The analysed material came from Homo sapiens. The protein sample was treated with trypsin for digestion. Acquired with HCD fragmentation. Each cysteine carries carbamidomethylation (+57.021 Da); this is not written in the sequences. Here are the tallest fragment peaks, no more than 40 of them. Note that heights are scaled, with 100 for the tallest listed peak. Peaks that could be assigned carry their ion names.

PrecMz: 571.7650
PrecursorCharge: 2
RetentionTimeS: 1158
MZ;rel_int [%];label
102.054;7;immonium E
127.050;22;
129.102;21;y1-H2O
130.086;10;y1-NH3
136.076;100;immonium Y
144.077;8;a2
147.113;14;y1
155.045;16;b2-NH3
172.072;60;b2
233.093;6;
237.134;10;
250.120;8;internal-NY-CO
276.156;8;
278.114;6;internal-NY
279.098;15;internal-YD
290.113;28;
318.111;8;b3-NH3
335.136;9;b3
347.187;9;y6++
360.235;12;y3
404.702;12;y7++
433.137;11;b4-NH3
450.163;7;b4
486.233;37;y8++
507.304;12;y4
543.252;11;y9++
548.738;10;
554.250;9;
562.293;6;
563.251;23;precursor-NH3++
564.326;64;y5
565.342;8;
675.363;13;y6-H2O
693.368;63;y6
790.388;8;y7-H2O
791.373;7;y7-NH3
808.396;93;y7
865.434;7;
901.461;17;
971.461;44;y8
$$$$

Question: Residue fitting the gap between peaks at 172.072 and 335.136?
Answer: That is a gap of 163.064, so it matches tyrosine (Y) (residue mass 163.063).

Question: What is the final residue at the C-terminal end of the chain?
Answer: K, lysine.

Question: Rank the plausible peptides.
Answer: GNYDEGFGRK - 99%

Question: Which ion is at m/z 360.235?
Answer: The peak at m/z 360.235 is assigned to y3, which represents the last 3 residues (GRK), charge 1+.

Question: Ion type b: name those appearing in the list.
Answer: b2, b3 and b4.